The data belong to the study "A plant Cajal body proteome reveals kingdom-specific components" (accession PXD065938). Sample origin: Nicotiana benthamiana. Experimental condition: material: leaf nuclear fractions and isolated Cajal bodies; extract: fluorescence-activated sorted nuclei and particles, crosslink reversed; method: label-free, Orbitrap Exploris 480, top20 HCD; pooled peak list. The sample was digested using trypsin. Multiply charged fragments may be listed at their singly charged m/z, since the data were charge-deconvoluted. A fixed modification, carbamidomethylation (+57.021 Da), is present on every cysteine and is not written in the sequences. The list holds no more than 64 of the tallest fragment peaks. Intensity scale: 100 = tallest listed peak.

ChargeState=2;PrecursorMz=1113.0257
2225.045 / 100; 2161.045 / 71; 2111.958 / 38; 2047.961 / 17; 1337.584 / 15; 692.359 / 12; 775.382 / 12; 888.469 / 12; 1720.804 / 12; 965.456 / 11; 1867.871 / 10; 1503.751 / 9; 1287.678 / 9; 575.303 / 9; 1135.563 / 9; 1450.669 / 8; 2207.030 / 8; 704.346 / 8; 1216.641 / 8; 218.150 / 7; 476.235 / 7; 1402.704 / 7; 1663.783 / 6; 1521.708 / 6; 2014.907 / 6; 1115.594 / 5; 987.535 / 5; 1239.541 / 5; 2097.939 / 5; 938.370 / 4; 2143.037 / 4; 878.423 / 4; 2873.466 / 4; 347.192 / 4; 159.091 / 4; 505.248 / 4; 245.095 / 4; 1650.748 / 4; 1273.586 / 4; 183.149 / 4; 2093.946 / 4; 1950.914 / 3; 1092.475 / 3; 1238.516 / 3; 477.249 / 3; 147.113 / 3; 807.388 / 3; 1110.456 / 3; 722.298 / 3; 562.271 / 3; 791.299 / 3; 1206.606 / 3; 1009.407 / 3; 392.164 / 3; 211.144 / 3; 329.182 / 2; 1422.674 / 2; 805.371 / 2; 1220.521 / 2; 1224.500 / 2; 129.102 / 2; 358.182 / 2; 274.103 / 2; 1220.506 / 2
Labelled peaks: 147.113 is y1 +K, 218.150 is y2 +A, 347.192 is y3 +E, 476.235 is y4 +E, 575.303 is y5 +V, 704.346 is y6 +E, 775.382 is y7 +A, 888.469 is y8 +L, 987.535 is y9 +V, 1115.594 is y10 +Q, 1216.641 is y11 +T, 1287.678 is y12 +A, 1402.704 is y13 +D, 1503.751 is y14 +T, 1663.783 is y15 +C, 1720.804 is y16 +G, 1867.871 is y17 +F, 2014.907 is y18 +M[+15.9949], 2111.958 is y19 +P, 211.144 is b2 +LP, 358.182 is b3 +M[+15.9949], 505.248 is b4 +F, 562.271 is b5 +G, 722.298 is b6 +C, 938.370 is b8 +TD, 1009.407 is b9 +A, 1110.456 is b10 +T, 1238.516 is b11 +Q, 1337.584 is b12 +V, 1450.669 is b13 +L, 1521.708 is b14 +A, 1650.748 is b15 +E, 129.102 is y1-H2O, 329.182 is y3-H2O, 1950.914 is y18-CH4SO, 2047.961 is y19-CH4SO, 2093.946 is y19-H2O, 1220.506 is b11-H2O, 1273.586 is b12-CH4SO, 183.149 is a2, 477.249 is a4, 1422.674 is a13, 2225.045 is precursor, 245.095 is int. PM[+15.9949], 392.164 is int. PM[+15.9949]F
Candidate: LPM[+15.9949]FGCTDATQVLAEVEEAK
Confidence in the match: secure
Modifications: oxidation on M3
Chemical formula: C95H153N23O34S2
Calculated monoisotopic mass: 2224.0392 Da
Share of listed intensity explained: 71%
Bonds covered: 19 of 19
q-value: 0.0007
Precursor neutral mass: 2224.037 Da